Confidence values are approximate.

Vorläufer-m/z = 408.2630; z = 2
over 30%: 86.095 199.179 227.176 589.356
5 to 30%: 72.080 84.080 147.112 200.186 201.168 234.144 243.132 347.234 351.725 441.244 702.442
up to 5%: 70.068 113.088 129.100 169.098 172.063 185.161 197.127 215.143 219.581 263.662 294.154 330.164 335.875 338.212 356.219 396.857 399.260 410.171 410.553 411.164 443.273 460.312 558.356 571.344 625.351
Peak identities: imm K-NH3 84.08, imm L/I 86.10, y1 147.11, a2 199.18, b2 227.18, y2 234.14, int LE 243.13, b3-H2O 338.21, y3 347.23, y6^2+ 351.73, b3 356.22, precursor-H2O^2+ 399.26, y4 460.31, y5-H2O 571.34, y5 589.36, y6 702.44
Candidate peptides:
1) LLEILSK, 99%
Mods: none
Monoisotopic mass: 814.5164 Da
Precursor mass error: -6.1 ppm
Matched intensity: 78%
Bonds covered: 6 of 6
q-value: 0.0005
Precursor neutral mass: 814.511 Da
Order not shown by the fragments: none

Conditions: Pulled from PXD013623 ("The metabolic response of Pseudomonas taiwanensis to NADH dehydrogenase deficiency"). Organism: Pseudomonas taiwanensis. Experimental condition: strain: VLB120; material: cells. The proteins underwent trypsin digestion. Spectrometer: 6550 iFunnel Q-TOF LC/MS.